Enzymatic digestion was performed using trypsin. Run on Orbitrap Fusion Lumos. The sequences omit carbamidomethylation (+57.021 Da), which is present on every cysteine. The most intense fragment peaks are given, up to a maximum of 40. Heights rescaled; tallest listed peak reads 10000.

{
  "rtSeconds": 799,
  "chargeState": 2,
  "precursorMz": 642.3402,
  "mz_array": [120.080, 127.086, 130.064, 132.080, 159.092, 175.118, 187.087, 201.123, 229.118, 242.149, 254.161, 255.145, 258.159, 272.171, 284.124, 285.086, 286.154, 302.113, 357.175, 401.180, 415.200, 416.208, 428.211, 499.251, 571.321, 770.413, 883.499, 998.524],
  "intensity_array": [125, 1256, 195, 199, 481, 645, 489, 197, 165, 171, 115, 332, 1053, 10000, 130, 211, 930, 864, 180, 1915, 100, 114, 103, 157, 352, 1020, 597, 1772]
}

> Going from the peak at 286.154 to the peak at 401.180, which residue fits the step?
Delta = 115.026; match: aspartate (D) (residue mass 115.027).

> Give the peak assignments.
175.12 → y1
272.17 → y2
571.32 → y5
770.41 → y7
883.50 → y8
998.52 → y9
286.15 → b2
401.18 → b3
254.16 → y2-H2O
255.15 → y2-NH3
258.16 → a2
201.12 → internal-DL-CO
229.12 → internal-DL
242.15 → internal-LQ
302.11 → internal-WD
357.18 → internal-DLQ
428.21 → internal-DLQA
159.09 → immonium W

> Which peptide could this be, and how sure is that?
VWDLQAALDPR (prob. 99%)

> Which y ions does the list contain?
y1, y2, y5, y7, y8 and y9.